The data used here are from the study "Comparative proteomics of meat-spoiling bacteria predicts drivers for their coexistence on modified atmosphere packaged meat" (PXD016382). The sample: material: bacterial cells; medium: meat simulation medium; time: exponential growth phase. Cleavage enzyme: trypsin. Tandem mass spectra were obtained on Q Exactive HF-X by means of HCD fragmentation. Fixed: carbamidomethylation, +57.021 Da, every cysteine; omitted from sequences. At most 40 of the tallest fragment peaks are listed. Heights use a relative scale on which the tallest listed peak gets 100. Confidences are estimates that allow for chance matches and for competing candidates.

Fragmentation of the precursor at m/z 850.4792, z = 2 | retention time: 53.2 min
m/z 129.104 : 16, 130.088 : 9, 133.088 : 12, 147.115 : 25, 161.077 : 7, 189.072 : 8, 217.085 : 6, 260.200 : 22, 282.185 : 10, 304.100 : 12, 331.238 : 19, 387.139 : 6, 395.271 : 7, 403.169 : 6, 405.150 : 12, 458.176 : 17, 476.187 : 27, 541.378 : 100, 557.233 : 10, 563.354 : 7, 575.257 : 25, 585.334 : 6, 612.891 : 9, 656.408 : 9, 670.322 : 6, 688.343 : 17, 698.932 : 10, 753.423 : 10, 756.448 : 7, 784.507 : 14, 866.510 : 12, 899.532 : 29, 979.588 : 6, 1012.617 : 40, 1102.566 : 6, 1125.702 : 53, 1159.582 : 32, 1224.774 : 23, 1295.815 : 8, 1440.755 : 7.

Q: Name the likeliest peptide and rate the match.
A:
#1 GMDTAVLIDKDPLALK (confident)

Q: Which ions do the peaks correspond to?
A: 541.378 y5; 1125.702 y10; 1012.617 y9; 1159.582 b11; 899.532 y8; 476.187 b5; 575.257 b6; 147.115 y1; 1224.774 y11; 260.200 y2; 331.238 y3; 458.176 b5-H2O; 688.343 b7; 129.104 y1-H2O; 784.507 y7; 304.100 b3; 405.150 b4; 282.185 internal-PLA; 698.932 y13^2; 656.408 y6; 612.891 y11^2; 130.088 y1-NH3; 1295.815 y12; 189.072 b2; 1440.755 b14; 756.448 y14^2; 161.077 a2; 563.354 y10^2; 395.271 internal-PLAL; 217.085 internal-DT; 387.139 b4-H2O